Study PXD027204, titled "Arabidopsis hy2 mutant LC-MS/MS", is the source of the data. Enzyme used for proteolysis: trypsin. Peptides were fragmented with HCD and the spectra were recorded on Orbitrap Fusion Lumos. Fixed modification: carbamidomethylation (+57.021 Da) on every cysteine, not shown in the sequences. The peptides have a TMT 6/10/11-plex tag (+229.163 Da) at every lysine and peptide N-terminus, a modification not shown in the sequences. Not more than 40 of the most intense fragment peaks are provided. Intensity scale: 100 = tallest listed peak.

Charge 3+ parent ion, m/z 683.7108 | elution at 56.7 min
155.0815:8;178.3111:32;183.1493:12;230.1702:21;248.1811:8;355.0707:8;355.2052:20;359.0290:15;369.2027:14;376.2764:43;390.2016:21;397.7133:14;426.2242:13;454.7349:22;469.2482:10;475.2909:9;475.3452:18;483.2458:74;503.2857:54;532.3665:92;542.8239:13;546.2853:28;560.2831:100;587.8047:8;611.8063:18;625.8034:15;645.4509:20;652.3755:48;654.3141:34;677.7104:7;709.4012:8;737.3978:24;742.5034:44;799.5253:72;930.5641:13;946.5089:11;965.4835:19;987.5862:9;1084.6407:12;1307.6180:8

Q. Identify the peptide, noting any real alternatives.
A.
- CIPHGGGGPGMGPIGVK [near certain, 99%]

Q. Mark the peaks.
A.
- b10²⁺, 560.2831
- y3, 532.3665
- b8²⁺, 483.2458
- y6, 799.5253
- b2, 503.2857
- y5, 742.5034
- y1, 376.2764
- b12²⁺, 654.3141
- b4, 737.3978
- b7²⁺, 454.7349
- whole tag, 230.1702
- b1, 390.2016
- y4, 645.4509
- b8, 965.4835
- y2, 475.3452
- b11²⁺, 625.8034
- b5²⁺, 397.7133
- b4²⁺, 369.2027
- y7, 930.5641
- y9²⁺, 542.8239
- b6²⁺, 426.2242
- y9, 1084.6407
- a2, 475.2909
- y8, 987.5862
- GP internal, 155.0815
- b12, 1307.6180
- a4, 709.4012
- precursor-H2O³⁺, 677.7104

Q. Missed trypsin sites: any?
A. Zero missed sites.

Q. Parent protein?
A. Glycine dehydrogenase (decarboxylating) 1, mitochondrial (GLDP1, Q94B78), residues 777 to 793 (shared; other genes: 7).